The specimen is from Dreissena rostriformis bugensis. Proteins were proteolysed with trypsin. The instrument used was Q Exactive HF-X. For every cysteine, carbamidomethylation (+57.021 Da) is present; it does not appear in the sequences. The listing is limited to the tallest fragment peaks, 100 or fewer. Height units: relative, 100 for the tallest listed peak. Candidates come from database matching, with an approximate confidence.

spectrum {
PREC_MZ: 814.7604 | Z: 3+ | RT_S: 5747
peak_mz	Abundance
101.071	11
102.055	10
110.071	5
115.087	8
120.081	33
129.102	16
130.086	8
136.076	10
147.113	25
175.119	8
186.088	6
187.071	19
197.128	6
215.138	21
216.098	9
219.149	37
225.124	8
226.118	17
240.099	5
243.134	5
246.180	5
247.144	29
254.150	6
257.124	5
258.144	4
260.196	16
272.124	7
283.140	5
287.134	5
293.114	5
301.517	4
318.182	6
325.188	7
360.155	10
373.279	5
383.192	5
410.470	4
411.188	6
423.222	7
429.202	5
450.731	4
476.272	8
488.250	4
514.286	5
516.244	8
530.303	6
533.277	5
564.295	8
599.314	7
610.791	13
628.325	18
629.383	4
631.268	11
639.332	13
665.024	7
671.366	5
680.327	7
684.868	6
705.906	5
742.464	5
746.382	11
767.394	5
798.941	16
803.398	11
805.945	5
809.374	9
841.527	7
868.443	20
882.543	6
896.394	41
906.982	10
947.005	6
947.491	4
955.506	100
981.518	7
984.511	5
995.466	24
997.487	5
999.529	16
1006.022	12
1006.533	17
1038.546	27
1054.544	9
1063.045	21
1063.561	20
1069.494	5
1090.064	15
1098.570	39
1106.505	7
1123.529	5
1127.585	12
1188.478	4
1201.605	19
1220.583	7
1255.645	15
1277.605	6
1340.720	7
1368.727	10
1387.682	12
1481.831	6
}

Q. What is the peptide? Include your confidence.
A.
1. VFANTPSEGELQRGDVIVAINGR	almost certain, 99%

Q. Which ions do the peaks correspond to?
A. 101.071 -> imm Q, 102.055 -> imm E, 120.081 -> imm F, 175.119 -> y1, 219.149 -> a2, 247.144 -> b2, 272.124 -> int. GDV, 287.134 -> int. ANT, 318.182 -> b3, 516.244 -> b5-NH3, 530.303 -> y5, 533.277 -> b5, 629.383 -> y6, 705.906 -> y13^2, 742.464 -> y7, 798.941 -> y15^2, 841.527 -> y8, 906.982 -> y17^2, 947.005 -> y18-NH3^2, 955.506 -> y18^2, 1006.022 -> y19^2, 1006.533 -> y19^2 M+1, 1054.544 -> y20-NH3^2, 1063.045 -> y20^2, 1090.064 -> y21-NH3^2, 1098.570 -> y21^2
Another precursor seems to contribute: ELGEYGLTQYTEVK (2+, m/z 815.40): 147.113 -> y1, 243.134 -> b2, 246.180 -> y2, 476.272 -> y4, 639.332 -> y5, 767.394 -> y6, 868.443 -> y7, 981.518 -> y8, 1038.546 -> y9, 1201.605 -> y10